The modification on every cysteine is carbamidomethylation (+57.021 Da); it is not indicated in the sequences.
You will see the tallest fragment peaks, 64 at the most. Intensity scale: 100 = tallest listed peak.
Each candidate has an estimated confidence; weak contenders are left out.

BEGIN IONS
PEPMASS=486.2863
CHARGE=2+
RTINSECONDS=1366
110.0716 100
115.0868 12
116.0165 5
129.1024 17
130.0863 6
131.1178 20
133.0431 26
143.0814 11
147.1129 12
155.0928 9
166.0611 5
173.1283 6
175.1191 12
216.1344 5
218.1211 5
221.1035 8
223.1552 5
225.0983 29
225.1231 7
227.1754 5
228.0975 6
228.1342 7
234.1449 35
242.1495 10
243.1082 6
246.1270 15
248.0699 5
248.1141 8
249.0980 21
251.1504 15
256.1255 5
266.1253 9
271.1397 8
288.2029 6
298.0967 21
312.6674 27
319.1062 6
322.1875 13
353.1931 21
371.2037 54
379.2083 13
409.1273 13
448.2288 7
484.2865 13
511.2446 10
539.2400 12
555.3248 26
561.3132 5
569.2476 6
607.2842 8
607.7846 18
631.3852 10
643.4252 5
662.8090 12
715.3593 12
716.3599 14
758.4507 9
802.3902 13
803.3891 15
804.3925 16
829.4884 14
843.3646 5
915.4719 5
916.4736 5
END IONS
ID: AAADK(gg)LIR, probability 90%
PTMs: a diglycine remnant of ubiquitin on K5; Formula: C41H74N14O13; Calculated monoisotopic mass: 970.5560 Da; Explained intensity: 8%; Bonds covered: 5 of 7; Protein: leucine--tRNA ligase (A0A0F7SJW3); Protein's organism: Phaffia rhodozyma; Observed mass: 970.558 Da; Order taken from the database: K5-L6
Fragment assignments: 175.12: y1 +R | 288.20: y2 +I | 643.43: y4 +K(gg)L | 758.45: y5 +D | 829.49: y6 +A | 143.08: b2 +AA | 115.09: a2
Another precursor seems to contribute: IQHCISCAIHSK [z=3] - 147.11: y1 | 234.14: y2 | 242.15: b2 | 371.20: y3 | 379.21: b3 | 484.29: y4 | 539.24: b4 | 555.32: y5 | 715.36: y6 | 802.39: y7 | 915.47: y8

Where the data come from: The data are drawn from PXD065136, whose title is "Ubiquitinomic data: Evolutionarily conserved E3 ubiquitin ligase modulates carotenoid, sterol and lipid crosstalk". Taxonomy: Phaffia rhodozyma. Sample conditions: strain: CBS 6938; genotype: wild type; material: cells; time: 12 h culture; extract: K-ε-GG ubiquitin remnant peptide enrichment. The digest was prepared with trypsin. Peptides were fragmented with HCD and the spectra were recorded on Q Exactive HF-X.